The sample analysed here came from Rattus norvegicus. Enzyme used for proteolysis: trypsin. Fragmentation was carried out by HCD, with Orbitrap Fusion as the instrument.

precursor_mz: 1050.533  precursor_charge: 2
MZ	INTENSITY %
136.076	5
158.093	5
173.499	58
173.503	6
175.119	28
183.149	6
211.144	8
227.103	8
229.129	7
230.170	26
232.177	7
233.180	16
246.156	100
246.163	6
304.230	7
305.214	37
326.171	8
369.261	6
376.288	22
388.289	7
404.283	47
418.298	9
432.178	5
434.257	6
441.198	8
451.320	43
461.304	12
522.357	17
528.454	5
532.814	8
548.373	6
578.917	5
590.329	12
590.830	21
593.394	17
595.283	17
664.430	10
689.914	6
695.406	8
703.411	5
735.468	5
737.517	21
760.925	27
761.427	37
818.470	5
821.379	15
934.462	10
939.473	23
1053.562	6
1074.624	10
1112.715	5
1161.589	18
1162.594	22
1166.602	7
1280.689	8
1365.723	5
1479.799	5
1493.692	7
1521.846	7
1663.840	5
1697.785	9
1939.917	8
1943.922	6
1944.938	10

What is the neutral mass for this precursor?
(m/z − 1.00728) × 2 = 2099.051 Da.

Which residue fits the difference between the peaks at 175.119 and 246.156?
Here the gap is 71.037, a match for alanine (A) with its residue mass of 71.037.

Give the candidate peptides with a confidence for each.
[TMTpro]-VGFSEDINLPESFDAR, 0.99

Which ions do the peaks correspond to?
m/z 246.156: y2
m/z 404.283: b1
m/z 305.214: tag ion
m/z 175.119: y1
m/z 939.473: b6
m/z 1162.594: y10+i
m/z 376.288: a1
m/z 1161.589: y10
m/z 595.283: y5
m/z 821.379: y7
m/z 461.304: b2
m/z 934.462: y8
m/z 695.406: b4
m/z 1166.602: b8
m/z 229.129: y2-NH3
m/z 158.093: y1-NH3

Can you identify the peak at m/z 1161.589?
Peak m/z 1161.589 -> y10: the last 10 residues (INLPESFDAR), charge 1+.

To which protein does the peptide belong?
Cathepsin B (Ctsb, P00787), residues 72 to 87 (other genes whose proteins hold it: 1).